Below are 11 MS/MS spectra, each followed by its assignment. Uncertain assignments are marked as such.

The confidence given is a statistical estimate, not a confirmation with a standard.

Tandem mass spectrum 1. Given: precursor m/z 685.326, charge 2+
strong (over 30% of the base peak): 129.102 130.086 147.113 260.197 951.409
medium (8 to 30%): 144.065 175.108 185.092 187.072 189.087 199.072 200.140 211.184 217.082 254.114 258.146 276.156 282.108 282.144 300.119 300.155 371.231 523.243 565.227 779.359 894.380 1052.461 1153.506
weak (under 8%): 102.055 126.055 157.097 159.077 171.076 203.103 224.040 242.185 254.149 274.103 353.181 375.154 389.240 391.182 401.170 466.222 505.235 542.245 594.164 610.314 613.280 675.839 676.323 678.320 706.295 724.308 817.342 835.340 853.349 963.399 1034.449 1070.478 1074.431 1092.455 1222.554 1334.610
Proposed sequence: EGIAKEEAEELK with an aluminium ion in place of three protons (+23.958 Da) (unlocalised) (0.90)
Taxon: Bacillus subtilis
Annotated peaks:
y1 147.113
y2 260.197
y3 389.240
y4 542.245
y5 613.280
y9 1070.478
b2 187.072
b3 300.155
y1-H2O 129.102
y1-NH3 130.086
y2-H2O 242.185
y3-H2O 371.231
y6-H2O 724.308
y7-H2O 853.349
b3-H2O 282.144
b4-H2O 353.181
b6-H2O 610.314
b9-H2O 963.399
b10-H2O 1092.455
a1 102.055
a2 159.077
parent-H2O++ 676.323

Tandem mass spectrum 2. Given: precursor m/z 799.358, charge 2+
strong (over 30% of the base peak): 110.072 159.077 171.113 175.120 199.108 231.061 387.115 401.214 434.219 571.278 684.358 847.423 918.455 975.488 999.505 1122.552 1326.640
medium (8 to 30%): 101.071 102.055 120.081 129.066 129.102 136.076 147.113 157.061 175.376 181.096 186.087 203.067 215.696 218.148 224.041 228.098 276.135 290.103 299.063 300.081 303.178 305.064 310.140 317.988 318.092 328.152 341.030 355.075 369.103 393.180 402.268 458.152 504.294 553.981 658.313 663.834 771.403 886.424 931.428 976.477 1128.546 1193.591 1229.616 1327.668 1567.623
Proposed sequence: DDSSAFGAYLHMGGR(+14.02) (0.55)
Annotated peaks:
y3 303.178
y4 434.219
y5 571.278
y6 684.358
y7 847.423
y8 918.455
y9 975.488
y10 1122.552
y11 1193.591
b2 231.061
b3 318.092
b3-H2O 300.081
b4-H2O 387.115
b5-H2O 458.152
a2 203.067
a3 290.103
internal-GA-CO 101.071
internal-GA 129.066
internal-SA 159.077
internal-AFG 276.135
internal-SSAF 393.180
immonium H 110.072
immonium F 120.081
immonium Y 136.076

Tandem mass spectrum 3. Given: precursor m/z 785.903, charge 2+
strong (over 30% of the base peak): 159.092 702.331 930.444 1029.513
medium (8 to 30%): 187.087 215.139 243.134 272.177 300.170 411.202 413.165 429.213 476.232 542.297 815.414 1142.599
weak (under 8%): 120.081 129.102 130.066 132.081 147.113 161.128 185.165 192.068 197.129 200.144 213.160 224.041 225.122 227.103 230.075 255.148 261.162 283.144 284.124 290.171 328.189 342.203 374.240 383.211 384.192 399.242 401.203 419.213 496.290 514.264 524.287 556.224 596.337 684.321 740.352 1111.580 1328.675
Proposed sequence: ELWLVDIPEGEE(+14.02)K (0.90)
Mods: methylation on E12; Chemical formula: C72H111N15O24; Taxon: Bacillus subtilis
Annotated peaks:
y1 147.113
y2 290.171
y3 419.213
y4 476.232
y6 702.331
y7 815.414
y8 930.444
y9 1029.513
y10 1142.599
y11 1328.675
b2 243.134
b3 429.213
b4 542.297
y1-H2O 129.102
y3-H2O 401.203
y6-H2O 684.321
b2-H2O 225.122
b3-H2O 411.202
b4-H2O 524.287
a2 215.139
internal-LV-CO 185.165
internal-LV 213.160
internal-PE 227.103
internal-LW-CO 272.177
internal-PEG 284.124
internal-LW 300.170
internal-LVD 328.189
internal-WLV 399.242
internal-PEGE 413.165
internal-WLVD 514.264
internal-PEGEE(+14.02) 556.224
immonium W 159.092

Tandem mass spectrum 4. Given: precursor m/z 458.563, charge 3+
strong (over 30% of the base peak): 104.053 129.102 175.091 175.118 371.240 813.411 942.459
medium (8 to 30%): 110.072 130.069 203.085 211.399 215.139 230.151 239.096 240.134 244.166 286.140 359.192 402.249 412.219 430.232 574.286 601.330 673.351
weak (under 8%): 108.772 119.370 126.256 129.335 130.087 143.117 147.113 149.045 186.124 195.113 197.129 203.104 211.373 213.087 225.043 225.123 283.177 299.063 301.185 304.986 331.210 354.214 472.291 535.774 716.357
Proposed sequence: no confident match

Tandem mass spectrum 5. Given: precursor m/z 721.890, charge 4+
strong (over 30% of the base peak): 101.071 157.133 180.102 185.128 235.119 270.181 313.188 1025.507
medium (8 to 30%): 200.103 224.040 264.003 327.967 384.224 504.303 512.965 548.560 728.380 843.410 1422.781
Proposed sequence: ALQAAGLEVTAIRDVTPVPHN[+0.9840]GC[+71.0371]RPPK with an M+2 precursor (0.60)
Annotated peaks:
y6 728.380
y7 843.410
b2 185.128
b3 313.188
b4 384.224
a2 157.133
internal-AAG 200.103
immonium Q 101.071

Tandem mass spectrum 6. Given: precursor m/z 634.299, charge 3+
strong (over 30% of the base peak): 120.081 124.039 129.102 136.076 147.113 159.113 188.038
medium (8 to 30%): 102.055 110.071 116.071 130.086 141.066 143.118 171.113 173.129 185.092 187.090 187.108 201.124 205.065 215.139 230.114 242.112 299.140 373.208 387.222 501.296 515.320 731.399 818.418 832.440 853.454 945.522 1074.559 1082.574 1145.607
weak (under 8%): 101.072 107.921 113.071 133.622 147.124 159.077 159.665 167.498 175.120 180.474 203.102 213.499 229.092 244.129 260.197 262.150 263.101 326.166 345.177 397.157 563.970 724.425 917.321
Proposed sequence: GM(+15.99)TTSDFAEITTDKPE(+14.02)K (0.40); alternatively GM(+15.99)TTSDFAEITTD(+14.02)KPEK (0.35); alternatively GM(+15.99)TTSDFAEITTDK(+14.02)PEK (0.10)
Taxon: Bacillus subtilis
Annotated peaks, taking the likeliest candidate:
y1 147.113
y3 387.222
y4 515.320
y6 731.399
y7 832.440
y8 945.522
y9 1074.559
y10 1145.607
b2 205.065
y1-H2O 129.102
y1-NH3 130.086
b2-CH4SO 141.066
b3-CH4SO 242.112
internal-TDK 345.177
immonium E 102.055
immonium F 120.081

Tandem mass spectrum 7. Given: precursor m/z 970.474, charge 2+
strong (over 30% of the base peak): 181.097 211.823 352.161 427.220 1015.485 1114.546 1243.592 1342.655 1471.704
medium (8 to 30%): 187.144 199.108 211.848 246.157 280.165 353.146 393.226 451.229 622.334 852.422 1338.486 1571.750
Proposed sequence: GNPTVEVEVYTETGAFGR(+14.02) (0.85)
Mods: methylation on R18; Chemical formula: C85H130N22O30; Taxon: Bacillus subtilis
Annotated peaks:
y2 246.157
y3 393.226
y6 622.334
y8 852.422
y9 1015.485
y10 1114.546
y11 1243.592
y12 1342.655
y13 1471.704
b4-H2O 352.161
b4-NH3 353.146
b5-H2O 451.229
internal-PT-H2O 181.097
internal-PT 199.108
internal-PTVE 427.220

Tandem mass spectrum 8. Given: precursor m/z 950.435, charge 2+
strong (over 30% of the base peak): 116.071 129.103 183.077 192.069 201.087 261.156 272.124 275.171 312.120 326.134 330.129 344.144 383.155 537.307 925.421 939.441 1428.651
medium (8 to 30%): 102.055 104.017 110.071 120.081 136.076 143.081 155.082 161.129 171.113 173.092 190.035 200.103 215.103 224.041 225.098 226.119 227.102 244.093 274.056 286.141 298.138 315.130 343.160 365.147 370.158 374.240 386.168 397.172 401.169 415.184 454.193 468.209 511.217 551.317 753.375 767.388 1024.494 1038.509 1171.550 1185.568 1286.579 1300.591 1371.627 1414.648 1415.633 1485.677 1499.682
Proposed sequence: unidentified

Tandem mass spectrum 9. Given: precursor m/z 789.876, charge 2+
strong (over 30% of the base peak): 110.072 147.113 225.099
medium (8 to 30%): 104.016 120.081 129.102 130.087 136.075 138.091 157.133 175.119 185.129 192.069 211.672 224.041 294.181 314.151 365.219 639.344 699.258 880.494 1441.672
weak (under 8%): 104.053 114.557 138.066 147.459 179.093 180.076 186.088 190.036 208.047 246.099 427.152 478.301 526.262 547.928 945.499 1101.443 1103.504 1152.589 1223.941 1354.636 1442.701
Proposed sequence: HSSDE(+14.02)EPFSALAFK (0.45); alternatively HSSDEE(+14.02)PFSALAFK (0.45)
Taxon: Bacillus subtilis
Annotated peaks, taking the likeliest candidate:
y1 147.113
y2 294.181
y3 365.219
y4 478.301
y8 880.494
y10 1152.589
y12 1354.636
y13 1441.672
b2 225.099
b4 427.152
b6 699.258
b10 1101.443
y1-H2O 129.102
y1-NH3 130.087
internal-AL-CO 157.133
internal-AL 185.129
immonium H 110.072
immonium F 120.081

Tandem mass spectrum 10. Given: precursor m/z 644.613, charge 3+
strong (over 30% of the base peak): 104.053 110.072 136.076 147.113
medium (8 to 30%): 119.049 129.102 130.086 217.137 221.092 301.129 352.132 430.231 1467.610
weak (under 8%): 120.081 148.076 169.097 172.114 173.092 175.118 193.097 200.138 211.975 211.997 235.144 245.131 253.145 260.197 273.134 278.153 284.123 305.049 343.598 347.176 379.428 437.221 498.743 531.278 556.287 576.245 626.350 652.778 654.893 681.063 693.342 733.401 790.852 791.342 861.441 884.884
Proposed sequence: YGMIYVDRDNEGN(-17.03)GSMK (0.60); alternatively YGMIYVDRDN(-17.03)EGNGSMK (0.10)
Annotated peaks, taking the likeliest candidate:
y1 147.113
y2 278.153
y6 576.245
y12++ 652.778
y13 1467.610
y14++ 790.852
y16++ 884.884
b2 221.092
b3 352.132
y1-H2O 129.102
y1-NH3 130.086
y3-H2O 347.176
a2 193.097
internal-MI-CO 217.137
internal-MI 245.131
immonium M 104.053
immonium Y 136.076

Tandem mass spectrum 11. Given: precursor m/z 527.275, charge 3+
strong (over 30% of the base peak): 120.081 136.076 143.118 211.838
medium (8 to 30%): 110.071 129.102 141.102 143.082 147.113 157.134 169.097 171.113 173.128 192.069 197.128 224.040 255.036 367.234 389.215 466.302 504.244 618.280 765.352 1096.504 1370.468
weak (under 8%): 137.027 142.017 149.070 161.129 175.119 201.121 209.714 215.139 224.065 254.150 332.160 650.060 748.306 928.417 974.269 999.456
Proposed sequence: AVITVPAYFNDAE(+14.02)R (0.85)
Mods: methylation on E13; Chemical formula: C72H110N18O22; Taxon: Bacillus subtilis
Annotated peaks:
y1 175.119
y3 389.215
y4 504.244
y5 618.280
y6 765.352
y7 928.417
y8 999.456
y9 1096.504
b2 171.113
b4-H2O 367.234
b5-H2O 466.302
a2 143.118
internal-PA-CO 141.102
internal-PA 169.097
internal-TV-CO 173.128
internal-VP 197.128
internal-TV 201.121
internal-IT 215.139
internal-PAY 332.160
immonium F 120.081
immonium Y 136.076

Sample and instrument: Derived from Bacillus subtilis subsp. subtilis str. 168. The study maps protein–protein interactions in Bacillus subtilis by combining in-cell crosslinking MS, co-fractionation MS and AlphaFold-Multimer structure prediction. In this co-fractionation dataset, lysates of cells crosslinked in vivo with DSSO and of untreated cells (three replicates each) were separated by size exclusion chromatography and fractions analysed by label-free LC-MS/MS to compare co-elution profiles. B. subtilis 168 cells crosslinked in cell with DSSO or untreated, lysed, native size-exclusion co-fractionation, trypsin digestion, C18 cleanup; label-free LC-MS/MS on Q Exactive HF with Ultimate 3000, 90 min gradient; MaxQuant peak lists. Digestion protease: trypsin.